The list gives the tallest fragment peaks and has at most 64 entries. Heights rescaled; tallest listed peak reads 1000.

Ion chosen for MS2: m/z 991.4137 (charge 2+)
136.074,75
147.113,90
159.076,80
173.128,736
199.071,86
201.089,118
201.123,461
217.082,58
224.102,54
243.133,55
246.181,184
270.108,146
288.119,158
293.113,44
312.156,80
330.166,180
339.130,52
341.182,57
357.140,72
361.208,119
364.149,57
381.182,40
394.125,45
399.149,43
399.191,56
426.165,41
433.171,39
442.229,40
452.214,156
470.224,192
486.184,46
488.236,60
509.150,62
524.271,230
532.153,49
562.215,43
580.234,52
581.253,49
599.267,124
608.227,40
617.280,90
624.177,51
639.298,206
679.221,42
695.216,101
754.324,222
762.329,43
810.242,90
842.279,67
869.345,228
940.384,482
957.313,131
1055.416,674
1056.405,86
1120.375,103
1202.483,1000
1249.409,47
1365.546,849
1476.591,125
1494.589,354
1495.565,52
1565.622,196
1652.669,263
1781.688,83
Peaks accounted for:
147.113  y1
246.181  y2
361.208  y3
524.271  y4
639.298  y5
754.324  y6
869.345  y7
940.384  y8
1055.416  y9
1202.483  y10
1365.546  y11
1494.589  y12
1565.622  y13
1652.669  y14
1781.688  y15
201.123  b2
330.166  b3
488.236  b5
617.280  b6
1476.591  y12-H2O
312.156  b3-H2O
399.191  b4-H2O
470.224  b5-H2O
599.267  b6-H2O
762.329  b7-H2O
173.128  a2
159.076  SA internal
199.071  ES-H2O internal
201.089  AE internal
217.082  ES internal
243.133  IE internal
270.108  ESA-H2O internal
288.119  ESA internal
293.113  EY internal
364.149  AEY internal
394.125  DDY internal
426.165  YFD internal
509.150  DDDY internal
136.074  immonium Y
Best hit: SIESAEYFDADDDYDVK (0.99)
Mods: none
Calculated mass: 1980.8113 Da
Precursor mass error: +0.8 ppm
Cleavages seen: 15 of 16
Protein match: 6-phosphofructo-2-kinase domain-containing protein (SMACR_02421, A0A8S8ZI60)
Position in protein: 527-543
Measured neutral mass: 1980.813 Da

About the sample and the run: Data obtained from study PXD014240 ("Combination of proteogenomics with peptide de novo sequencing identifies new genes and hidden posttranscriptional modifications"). Taxon: Sordaria macrospora. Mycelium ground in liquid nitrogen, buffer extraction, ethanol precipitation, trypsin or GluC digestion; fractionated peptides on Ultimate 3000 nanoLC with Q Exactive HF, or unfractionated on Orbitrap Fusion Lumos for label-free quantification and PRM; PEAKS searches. Experimental condition: strain: R19027 (wild type); genotype: wild type; genome: PRJNA391581; material: mycelium; time: 7 days; medium: BMM liquid medium; method: trypsin digestion, pH 8. Cleavage enzyme: trypsin.